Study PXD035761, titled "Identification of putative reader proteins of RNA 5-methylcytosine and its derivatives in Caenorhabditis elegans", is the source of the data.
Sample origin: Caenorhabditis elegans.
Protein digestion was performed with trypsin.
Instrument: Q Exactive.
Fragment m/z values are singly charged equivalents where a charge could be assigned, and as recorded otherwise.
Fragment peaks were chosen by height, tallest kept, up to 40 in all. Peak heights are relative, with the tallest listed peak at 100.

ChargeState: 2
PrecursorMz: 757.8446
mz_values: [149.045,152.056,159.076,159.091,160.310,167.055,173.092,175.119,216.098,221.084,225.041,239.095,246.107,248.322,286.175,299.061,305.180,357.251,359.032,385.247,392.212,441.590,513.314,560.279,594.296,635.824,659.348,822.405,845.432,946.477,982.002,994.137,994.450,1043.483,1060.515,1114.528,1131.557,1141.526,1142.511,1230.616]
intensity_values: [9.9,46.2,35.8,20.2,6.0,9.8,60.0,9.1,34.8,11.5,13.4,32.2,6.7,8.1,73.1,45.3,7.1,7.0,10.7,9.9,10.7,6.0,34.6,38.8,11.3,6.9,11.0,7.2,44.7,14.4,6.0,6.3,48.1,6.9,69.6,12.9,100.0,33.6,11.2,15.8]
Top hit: SASQFGEDVAMSASK
Confidence: very high, 99%
Mass error: +1.8 ppm | Explained intensity: 16% | Bonds covered: 7 of 14 | From protein: Transcription initiation factor TFIID subunit 1 (taf-1, G5EGM3) | Protein positions: 1093-1107 | Species: Caenorhabditis elegans | Precursor neutral mass: 1513.675 Da
Assigned peaks:
159.076 → b_2
246.107 → b_3
305.180 → y_3
392.212 → y_4
594.296 → y_6
994.450 → y_10
1141.526 → y_11